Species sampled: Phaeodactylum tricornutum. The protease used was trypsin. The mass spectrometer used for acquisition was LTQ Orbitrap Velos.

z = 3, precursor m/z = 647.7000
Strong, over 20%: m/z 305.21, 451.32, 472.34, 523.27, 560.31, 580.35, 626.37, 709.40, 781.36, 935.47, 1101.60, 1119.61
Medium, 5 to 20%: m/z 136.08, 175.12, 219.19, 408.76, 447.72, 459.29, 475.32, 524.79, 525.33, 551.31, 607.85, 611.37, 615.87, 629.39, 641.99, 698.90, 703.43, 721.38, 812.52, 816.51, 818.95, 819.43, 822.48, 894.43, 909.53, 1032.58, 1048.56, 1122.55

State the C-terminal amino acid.
Residue: lysine (K).

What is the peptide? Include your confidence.
[iTRAQ8plex]-AVLDLTDSIEEK[iTRAQ8plex] [0.99]

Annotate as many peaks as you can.
305.21 -> tag ion | 451.32 -> y1 | 475.32 -> b2 | 580.35 -> y2 | 703.43 -> b4 | 709.40 -> y3 | 816.51 -> b5 | 822.48 -> y4 | 909.53 -> y5 | 1032.58 -> b7 | 1101.60 -> b8-H2O | 1119.61 -> b8

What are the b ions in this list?
b2, b4, b5, b7 and b8.

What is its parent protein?
Uncharacterized protein (PHATRDRAFT_37460, B7G3V7), residues 29 to 40.

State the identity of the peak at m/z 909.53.
Identity of m/z 909.53: y5 - the last 5 residues (SIEEK), charge 1+.

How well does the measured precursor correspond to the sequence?
The deviation from the calculated m/z of 647.7049 is -7.5 ppm.